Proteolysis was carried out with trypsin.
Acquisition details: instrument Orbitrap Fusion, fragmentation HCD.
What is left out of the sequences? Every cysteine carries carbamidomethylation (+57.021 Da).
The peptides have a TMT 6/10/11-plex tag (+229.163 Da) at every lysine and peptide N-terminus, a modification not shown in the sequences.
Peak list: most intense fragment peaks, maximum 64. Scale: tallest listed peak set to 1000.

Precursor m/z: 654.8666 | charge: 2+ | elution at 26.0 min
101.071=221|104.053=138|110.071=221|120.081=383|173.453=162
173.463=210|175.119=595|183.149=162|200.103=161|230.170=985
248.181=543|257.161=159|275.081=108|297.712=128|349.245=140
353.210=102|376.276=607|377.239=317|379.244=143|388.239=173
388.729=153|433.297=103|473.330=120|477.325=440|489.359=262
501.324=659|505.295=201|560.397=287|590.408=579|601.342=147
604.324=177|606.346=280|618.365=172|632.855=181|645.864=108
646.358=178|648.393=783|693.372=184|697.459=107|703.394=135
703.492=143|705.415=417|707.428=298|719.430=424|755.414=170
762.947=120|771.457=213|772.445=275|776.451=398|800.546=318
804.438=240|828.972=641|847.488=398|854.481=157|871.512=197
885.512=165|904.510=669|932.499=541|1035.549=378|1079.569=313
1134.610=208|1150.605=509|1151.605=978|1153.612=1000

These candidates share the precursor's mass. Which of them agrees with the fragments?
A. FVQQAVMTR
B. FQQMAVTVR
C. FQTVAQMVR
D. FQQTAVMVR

C, i.e. FQTVAQMVR.

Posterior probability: 0.99
Interpreted peaks:
- immonium Q, 101.071
- immonium M, 104.053
- immonium F, 120.081
- y1, 175.119
- tag ion, 230.170
- y2-NH3, 257.161
- a1, 349.245
- b1, 377.239
- b2, 505.295
- y5, 604.324
- b3, 606.346
- prec-H2O^2, 645.864
- prec-NH3^2, 646.358
- y6, 703.394
- b4, 705.415
- b5, 776.451
- y7, 804.438
- b6, 904.510
- y8, 932.499
- b7, 1035.549
- b8, 1134.610